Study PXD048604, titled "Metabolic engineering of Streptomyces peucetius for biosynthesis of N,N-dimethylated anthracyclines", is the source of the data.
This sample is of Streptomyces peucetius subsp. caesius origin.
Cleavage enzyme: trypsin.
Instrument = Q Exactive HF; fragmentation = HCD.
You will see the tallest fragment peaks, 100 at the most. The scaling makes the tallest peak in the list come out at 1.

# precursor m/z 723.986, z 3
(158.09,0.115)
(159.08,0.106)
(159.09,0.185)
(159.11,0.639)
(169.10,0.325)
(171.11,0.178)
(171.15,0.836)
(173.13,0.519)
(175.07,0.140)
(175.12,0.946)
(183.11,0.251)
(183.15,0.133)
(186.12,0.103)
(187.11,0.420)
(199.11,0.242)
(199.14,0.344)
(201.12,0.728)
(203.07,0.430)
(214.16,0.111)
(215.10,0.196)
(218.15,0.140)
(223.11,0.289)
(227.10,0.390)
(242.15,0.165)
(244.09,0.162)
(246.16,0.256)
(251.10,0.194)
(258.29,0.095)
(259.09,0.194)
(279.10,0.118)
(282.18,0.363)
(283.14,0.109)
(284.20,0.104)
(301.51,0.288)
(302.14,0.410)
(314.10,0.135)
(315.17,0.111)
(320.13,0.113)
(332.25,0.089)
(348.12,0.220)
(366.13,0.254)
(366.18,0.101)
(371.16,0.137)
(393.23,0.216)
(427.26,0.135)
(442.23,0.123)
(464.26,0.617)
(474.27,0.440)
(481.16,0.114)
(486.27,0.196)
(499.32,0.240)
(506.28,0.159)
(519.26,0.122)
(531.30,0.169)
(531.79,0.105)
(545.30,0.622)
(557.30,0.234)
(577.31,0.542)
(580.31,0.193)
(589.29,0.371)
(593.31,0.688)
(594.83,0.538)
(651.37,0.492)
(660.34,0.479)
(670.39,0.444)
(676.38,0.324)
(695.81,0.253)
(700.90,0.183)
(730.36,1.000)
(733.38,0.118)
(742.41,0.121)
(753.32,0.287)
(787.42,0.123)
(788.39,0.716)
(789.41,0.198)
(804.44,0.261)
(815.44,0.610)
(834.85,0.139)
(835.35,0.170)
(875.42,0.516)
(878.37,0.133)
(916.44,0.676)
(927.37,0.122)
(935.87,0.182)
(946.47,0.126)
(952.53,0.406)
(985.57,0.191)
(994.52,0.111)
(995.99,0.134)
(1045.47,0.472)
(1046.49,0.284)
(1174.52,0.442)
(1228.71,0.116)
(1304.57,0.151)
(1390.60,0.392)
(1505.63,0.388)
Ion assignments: 158.09 y1-NH3; 159.09 imm. W; 173.13 a2; 175.12 y1; 183.11 b2-H2O; 201.12 b2; 246.16 y2; 282.18 b3-H2O; 302.14 internal SVD; 348.12 internal DSY-H2O; 366.13 internal DSY; 393.23 y3; 464.26 y4; 593.31 y5; 695.81 y11 2+; 730.36 y6; 753.32 y12 2+; 834.85 y13 2+; 835.35 y13 2+ 13C; 878.37 y14 2+; 916.44 y7; 927.37 y15-NH3 2+; 935.87 y15 2+; 1045.47 y8; 1174.52 y9; 1390.60 y11; 1505.63 y12
Matches:
1) ISVDSYDSEEEWHEAFAR (prob. 99%)
Modifications: none | Chemical formula: C95H132N24O35 | Bond coverage: 15 of 17 | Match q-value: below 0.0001